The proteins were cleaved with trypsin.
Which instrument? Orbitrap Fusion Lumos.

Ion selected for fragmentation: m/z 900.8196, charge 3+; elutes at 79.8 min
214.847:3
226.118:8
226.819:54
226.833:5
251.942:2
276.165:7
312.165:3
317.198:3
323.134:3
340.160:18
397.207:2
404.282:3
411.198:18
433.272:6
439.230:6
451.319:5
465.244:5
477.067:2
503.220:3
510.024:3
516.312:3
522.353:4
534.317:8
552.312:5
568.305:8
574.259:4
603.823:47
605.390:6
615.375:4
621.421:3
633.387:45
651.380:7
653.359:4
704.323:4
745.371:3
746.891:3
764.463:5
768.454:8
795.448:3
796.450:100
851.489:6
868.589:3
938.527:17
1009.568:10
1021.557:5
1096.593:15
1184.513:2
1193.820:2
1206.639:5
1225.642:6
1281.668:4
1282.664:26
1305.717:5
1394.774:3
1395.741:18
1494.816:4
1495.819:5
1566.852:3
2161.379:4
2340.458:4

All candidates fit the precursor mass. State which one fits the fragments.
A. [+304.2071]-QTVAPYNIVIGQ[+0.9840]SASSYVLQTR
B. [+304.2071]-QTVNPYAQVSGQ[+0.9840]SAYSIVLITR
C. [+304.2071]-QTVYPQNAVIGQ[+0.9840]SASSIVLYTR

Answer: C

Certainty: almost certain, 99%
Peak assignments: y2 +TR 276.165; y3 +Y 439.230; y4 +L 552.312; y5 +V 651.380; y6 +I 764.463; y7 +S 851.489; y8 +S 938.527; y9 +A 1009.568; y10 +S 1096.593; y11 +Q[+0.9840] 1225.642; y12 +G 1282.664; y13 +I 1395.741; y14 +V 1494.816; b1 +[+304.2071]-Q 433.272; b2 +T 534.317; b3 +V 633.387; b4 +Y 796.450; b6 +PQ 1021.557; b8 +NA 1206.639; b9 +V 1305.717; b2-H2O 516.312; b3-H2O 615.375; a3 605.390; a4 768.454; int PQ 226.118; int PQN 340.160; int PQNA 411.198; int YPQN 503.220; y14 isotope 1495.819